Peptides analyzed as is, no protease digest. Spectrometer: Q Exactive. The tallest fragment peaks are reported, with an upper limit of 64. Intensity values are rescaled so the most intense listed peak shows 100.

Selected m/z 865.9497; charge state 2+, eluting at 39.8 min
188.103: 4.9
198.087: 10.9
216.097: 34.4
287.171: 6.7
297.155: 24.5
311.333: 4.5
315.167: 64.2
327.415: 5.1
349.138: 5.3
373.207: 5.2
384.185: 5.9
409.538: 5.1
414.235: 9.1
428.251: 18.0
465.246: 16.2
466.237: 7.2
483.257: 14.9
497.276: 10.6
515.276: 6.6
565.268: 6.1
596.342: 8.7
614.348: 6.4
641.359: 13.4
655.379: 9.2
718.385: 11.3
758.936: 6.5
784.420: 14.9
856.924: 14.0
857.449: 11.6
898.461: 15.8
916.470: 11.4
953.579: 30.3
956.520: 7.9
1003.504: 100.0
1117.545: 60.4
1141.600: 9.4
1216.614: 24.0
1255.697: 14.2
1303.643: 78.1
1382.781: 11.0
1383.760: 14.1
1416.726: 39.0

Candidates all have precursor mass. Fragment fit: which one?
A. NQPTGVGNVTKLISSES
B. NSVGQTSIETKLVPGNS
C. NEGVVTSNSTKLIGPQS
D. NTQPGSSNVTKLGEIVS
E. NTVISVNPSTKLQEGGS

Best fit: E

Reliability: secure
Ion assignments: y10 (1003.504) | y13 (1303.643) | b3 (315.167) | y11 (1117.545) | y14 (1416.726) | b2 (216.097) | b3-18 (297.155) | y12 (1216.614) | b4 (428.251) | p-17^2 (857.449) | y7 (718.385) | b13 (1382.781) | b2-18 (198.087) | b5-18 (497.276) | b11 (1141.600) | internal PSTKLQ (655.379) | internal ISVN (414.235) | b6-18 (596.342) | a3 (287.171) | b5 (515.276) | b6 (614.348) | y4 (349.138) | a2 (188.103)